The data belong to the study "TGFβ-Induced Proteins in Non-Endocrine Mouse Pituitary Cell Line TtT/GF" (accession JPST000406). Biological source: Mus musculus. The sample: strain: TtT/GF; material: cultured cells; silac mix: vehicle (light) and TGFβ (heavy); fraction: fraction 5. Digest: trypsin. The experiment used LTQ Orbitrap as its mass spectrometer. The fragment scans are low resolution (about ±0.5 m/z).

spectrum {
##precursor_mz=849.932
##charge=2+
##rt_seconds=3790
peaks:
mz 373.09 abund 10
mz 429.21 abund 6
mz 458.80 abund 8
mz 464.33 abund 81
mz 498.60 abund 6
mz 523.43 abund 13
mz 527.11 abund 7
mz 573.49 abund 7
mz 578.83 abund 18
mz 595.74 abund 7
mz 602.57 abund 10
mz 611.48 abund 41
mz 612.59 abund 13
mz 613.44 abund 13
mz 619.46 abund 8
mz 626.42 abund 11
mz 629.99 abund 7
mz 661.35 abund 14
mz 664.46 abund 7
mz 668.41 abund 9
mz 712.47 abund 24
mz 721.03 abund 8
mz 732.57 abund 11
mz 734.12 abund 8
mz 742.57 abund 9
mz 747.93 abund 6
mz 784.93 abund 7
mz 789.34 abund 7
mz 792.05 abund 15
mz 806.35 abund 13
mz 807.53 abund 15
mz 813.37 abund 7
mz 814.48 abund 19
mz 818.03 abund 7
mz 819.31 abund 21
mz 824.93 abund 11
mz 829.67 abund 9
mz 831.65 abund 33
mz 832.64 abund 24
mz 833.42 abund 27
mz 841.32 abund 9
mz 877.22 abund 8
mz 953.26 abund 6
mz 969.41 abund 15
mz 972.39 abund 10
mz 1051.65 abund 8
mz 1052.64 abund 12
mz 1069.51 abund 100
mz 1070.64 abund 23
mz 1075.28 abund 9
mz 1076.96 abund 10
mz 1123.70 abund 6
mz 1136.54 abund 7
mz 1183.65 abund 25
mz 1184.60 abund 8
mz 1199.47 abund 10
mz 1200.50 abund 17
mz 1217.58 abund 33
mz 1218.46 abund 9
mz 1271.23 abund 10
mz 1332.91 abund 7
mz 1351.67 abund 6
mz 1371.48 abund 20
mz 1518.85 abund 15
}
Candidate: LTITSNPEMTFPGER[Label:13C(6)] (99%)
Elemental formula: C67[13C]6H117N19O25S | Theoretical neutral mass: 1697.8390 Da | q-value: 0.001 | Observed mass: 1697.849 Da | Residues the ladder does not order: L1-T4, E8-M9, G13-E14
Peak annotations: 464.33: y4, 611.48: y5, 712.47: y6, 972.39: y8, 1069.51: y9, 1183.65: y10, 429.21: b4, 1332.91: b12, 1518.85: b14, 1051.65: y9-H2O, 1052.64: y9-NH3, 734.12: y13-H2O++, 498.60: b5-H2O, 613.44: b6-NH3, 969.41: b9-H2O, 1217.58: b11-H2O, 602.57: a6, 841.32: prec-H2O++, 612.59: y5 isotope, 1184.60: y10 isotope, 1218.46: b11-H2O isotope